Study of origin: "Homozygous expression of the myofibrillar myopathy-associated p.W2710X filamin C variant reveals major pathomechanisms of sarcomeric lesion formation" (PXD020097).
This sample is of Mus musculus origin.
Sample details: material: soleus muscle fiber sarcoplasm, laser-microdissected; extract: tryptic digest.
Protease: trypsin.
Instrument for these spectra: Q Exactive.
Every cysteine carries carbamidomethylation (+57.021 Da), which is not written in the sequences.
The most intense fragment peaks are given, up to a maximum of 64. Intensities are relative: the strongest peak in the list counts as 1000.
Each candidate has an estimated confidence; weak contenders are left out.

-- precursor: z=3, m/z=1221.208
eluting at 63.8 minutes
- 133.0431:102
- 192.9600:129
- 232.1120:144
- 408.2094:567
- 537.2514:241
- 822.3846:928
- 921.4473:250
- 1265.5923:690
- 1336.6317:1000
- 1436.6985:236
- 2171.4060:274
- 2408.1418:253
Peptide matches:
1) THTLTVM(ox)TDEQEDEGVYTCVATNEVGEVESSSK | 0.60
2) something unlisted | 0.40
Precursor neutral mass: 3660.602 Da
Marked peaks:
- 408.2094: y4
- 537.2514: y5
- 822.3846: y8
- 921.4473: y9
- 1265.5923: y12
- 1336.6317: y13
- 133.0431: C(cam) immonium